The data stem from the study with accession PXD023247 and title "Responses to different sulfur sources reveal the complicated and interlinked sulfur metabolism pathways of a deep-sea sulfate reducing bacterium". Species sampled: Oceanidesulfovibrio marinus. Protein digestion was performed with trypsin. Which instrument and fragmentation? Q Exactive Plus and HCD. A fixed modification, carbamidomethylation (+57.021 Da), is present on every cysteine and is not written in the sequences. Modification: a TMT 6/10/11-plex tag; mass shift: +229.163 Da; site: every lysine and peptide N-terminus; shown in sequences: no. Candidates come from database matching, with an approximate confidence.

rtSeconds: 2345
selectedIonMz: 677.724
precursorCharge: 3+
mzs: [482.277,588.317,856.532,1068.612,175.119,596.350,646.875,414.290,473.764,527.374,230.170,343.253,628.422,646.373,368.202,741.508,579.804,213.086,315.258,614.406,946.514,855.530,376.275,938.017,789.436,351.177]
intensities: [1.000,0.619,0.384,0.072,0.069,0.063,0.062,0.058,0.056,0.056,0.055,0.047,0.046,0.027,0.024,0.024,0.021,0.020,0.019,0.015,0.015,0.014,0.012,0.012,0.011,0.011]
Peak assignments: 175.119 is y1 +R, 596.350 is y5, 482.277 is y8^2+ +PNR, 588.317 is y10^2+ +PD, 343.253 is b1 +L, 414.290 is b2 +A, 527.374 is b3 +L, 628.422 is b4 +T, 741.508 is b5 +L, 856.532 is b6 +D, 1068.612 is b8 +PD, 946.514 is y8-NH3, 473.764 is y8-NH3^2+, 579.804 is y10-NH3^2+, 315.258 is a1, 213.086 is DP internal, 368.202 is PNR internal, 230.170 is tag ion
Best match: LALTLDPDPNRPPQVR
Estimated confidence: 99%
PTMs: only the fixed ones
Monoisotopic mass: 2030.1476 Da
Intensity explained: 94%
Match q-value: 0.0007
Protein match: Imidazoleglycerol-phosphate dehydratase (hisB, A0A6P1ZGS3)
Position in protein: 18-33
Species: Oceanidesulfovibrio marinus